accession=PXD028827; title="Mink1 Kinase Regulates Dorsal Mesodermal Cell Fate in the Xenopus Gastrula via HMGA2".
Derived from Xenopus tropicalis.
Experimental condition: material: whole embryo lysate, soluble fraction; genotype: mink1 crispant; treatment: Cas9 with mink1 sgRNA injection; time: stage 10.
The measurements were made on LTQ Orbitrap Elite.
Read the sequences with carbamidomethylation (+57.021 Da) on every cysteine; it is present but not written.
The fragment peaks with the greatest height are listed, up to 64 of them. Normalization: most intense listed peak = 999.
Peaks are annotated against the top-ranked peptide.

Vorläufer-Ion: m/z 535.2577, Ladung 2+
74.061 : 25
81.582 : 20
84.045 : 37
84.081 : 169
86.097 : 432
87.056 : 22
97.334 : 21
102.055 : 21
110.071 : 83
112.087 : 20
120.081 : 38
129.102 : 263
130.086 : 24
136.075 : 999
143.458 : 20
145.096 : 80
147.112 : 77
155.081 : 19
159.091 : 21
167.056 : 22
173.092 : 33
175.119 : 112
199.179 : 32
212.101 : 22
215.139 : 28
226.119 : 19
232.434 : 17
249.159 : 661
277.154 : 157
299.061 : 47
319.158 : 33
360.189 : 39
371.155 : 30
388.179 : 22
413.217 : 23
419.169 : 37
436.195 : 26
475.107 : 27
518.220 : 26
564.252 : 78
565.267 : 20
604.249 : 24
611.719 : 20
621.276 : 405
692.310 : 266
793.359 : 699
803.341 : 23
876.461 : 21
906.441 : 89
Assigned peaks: 175.119 y1+; 436.195 y3+; 564.252 y4+; 621.276 y5+; 692.310 y6+; 793.359 y7+; 906.441 y8+; 277.154 b2+; 419.169 y3-NH3+; 604.249 y5-NH3+; 388.179 y7-H2O++; 360.189 b3-H2O+; 249.159 a2+; 145.096 TA-CO internal; 155.081 TA-H2O internal; 173.092 TA internal; 215.139 LT internal; 74.061 imm. T; 84.045 imm. Q-NH3; 86.097 imm. L/I; 112.087 imm. R-NH3; 136.075 imm. Y
ID: YLTAGQCTR
Chance of being right: 99%
Formula: C44H72N14O15S | Matched intensity: 79% | Cleavages seen: 7 of 8 | Source protein: Presequence protease, mitochondrial (pitrm1, Q28BR5) | Position in protein: 998-1006 | Neutral mass: 1068.501 Da